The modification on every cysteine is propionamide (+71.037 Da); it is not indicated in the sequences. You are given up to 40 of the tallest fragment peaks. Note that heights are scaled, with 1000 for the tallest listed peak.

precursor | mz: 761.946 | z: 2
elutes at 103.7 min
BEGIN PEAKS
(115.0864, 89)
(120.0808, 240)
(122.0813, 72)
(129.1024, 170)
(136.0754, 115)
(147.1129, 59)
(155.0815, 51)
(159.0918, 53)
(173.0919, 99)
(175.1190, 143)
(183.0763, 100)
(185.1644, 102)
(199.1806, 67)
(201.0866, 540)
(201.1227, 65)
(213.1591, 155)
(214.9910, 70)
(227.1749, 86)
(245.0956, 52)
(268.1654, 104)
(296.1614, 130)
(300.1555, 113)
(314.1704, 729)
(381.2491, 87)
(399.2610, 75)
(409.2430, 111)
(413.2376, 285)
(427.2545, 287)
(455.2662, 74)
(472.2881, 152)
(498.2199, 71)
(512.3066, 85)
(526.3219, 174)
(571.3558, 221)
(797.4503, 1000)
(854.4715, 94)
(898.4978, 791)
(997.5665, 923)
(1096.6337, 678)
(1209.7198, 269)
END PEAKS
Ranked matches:
* EAIIVVTPEVPSIR (more likely than not, 65%)
* EALIVVTPEVPSIR (less likely, 35%)
Mass alone cannot separate the I and L versions.
Precursor neutral mass: 1521.877 Da
Peak identities (first sequence): a2 = 173.0919, y1 = 175.1190, b2-H2O = 183.0763, IV-CO internal = 185.1644, II-CO internal = 199.1806, b2 = 201.0866, VT internal = 201.1227, IV internal = 213.1591, II internal = 227.1749, b3-H2O = 296.1614, b3 = 314.1704, a4 = 399.2610, b4-H2O = 409.2430, b4 = 427.2545, y4 = 472.2881, b5 = 526.3219, y5 = 571.3558, y7 = 797.4503, y8 = 898.4978, y9 = 997.5665, y10 = 1096.6337, y11 = 1209.7198

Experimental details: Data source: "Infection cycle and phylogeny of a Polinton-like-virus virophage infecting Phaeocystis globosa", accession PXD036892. For digestion, trypsin was used. Fragmentation was carried out by HCD.